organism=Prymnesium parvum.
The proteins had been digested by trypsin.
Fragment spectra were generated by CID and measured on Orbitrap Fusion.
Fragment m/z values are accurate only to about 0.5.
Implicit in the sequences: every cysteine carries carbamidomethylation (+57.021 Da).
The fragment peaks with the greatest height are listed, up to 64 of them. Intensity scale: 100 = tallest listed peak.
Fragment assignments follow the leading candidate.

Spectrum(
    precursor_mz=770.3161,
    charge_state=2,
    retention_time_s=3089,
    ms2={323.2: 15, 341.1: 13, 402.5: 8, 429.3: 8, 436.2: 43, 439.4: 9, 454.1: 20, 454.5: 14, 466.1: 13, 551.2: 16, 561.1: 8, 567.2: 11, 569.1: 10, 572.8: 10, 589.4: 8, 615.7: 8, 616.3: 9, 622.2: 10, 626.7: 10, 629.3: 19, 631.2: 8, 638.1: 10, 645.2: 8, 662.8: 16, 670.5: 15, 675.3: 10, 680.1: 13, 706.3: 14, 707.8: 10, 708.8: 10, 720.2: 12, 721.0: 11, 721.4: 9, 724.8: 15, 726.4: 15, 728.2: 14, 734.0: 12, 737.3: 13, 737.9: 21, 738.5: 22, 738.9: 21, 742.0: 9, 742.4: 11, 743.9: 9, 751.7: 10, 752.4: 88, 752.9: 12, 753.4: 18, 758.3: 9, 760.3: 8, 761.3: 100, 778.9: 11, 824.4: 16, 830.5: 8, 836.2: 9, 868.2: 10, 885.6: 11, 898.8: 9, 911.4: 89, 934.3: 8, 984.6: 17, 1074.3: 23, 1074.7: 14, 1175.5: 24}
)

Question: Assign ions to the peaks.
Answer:
| m/z | ion |
|---|---|
| 551.2 | y4 |
| 622.2 | y5 +A |
| 737.3 | y6 +D |
| 824.4 | y7 +S |
| 911.4 | y8 +S |
| 1074.3 | y9 +Y |
| 1175.5 | y10 +T |
| 466.1 | b4 |
| 629.3 | b5 +Y |
| 761.3 | p-H2O++ |

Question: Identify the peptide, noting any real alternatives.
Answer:
  YSNTYSSDANFDR: 99%

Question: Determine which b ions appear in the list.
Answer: b4 and b5.